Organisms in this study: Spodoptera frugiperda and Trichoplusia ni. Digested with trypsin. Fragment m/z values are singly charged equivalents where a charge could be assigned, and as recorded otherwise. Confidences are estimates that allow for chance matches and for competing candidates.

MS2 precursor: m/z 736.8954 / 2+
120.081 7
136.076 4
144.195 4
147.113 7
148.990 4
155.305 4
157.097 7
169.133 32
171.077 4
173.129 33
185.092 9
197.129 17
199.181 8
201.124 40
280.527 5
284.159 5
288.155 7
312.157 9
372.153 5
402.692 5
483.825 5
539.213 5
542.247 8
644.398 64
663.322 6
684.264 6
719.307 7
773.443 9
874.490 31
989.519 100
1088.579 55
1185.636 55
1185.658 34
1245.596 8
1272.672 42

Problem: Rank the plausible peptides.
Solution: SLSPVDTEPTSLVK
Posterior probability: 99%

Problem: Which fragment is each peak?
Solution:
147.113  y1
644.398  y6
773.443  y7
874.490  y8
989.519  y9
1088.579  y10
1185.636  y11
1272.672  y12
201.124  b2
288.155  b3
173.129  a2
157.097  SP-28 internal
169.133  PV-28 internal
185.092  SP internal
197.129  PV internal
284.159  SPV internal
312.157  PVD internal
542.247  PVDTE internal

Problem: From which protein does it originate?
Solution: Protein spinster isoform X1 (LOC113498961, A0A7E5W3F1, Trichoplusia ni), residues 424 to 437.